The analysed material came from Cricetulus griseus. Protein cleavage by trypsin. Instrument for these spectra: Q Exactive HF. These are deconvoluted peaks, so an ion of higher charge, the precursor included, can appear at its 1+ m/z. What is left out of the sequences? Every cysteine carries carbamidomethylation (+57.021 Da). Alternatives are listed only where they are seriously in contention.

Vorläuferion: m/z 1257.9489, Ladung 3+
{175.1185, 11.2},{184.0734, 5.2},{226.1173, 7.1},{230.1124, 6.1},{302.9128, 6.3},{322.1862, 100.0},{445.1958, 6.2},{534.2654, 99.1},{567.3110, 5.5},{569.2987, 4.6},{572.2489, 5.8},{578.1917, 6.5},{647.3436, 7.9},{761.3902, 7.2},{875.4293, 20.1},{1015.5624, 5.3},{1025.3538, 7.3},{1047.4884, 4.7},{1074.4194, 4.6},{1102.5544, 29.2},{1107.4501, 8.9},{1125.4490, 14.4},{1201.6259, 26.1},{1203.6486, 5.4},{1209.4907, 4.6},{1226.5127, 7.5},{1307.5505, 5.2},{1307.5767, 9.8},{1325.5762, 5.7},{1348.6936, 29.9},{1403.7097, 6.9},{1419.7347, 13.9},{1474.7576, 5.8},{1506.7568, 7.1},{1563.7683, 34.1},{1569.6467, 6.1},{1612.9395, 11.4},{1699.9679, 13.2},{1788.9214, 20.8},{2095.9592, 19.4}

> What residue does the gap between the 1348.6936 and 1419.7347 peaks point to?
Gap 71.0411: alanine (A), residue mass 71.0371.

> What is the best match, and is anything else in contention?
AGPSMQQDFYTVEDLATQLLGSAFVNLNNIPDFR
Probability correct: 99%
Close rivals: none found

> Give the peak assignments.
175.1185 -> y1 | 226.1173 -> b3 | 230.1124 -> internal-TQ | 322.1862 -> y2 | 534.2654 -> y4 | 572.2489 -> b6 | 647.3436 -> y5 | 761.3902 -> y6 | 875.4293 -> y7 | 1102.5544 -> y9 | 1107.4501 -> b10-H2O | 1125.4490 -> b10 | 1201.6259 -> y10 | 1209.4907 -> b11-NH3 | 1226.5127 -> b11 | 1307.5767 -> b12-H2O | 1325.5762 -> b12 | 1348.6936 -> y11 | 1419.7347 -> y12 | 1506.7568 -> y13 | 1563.7683 -> y14 | 1569.6467 -> b14 | 2095.9592 -> b19

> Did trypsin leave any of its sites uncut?
Count: 0.

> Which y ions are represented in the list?
y1, y2, y4, y5, y6, y7, y9, y10, y11, y12, y13 and y14.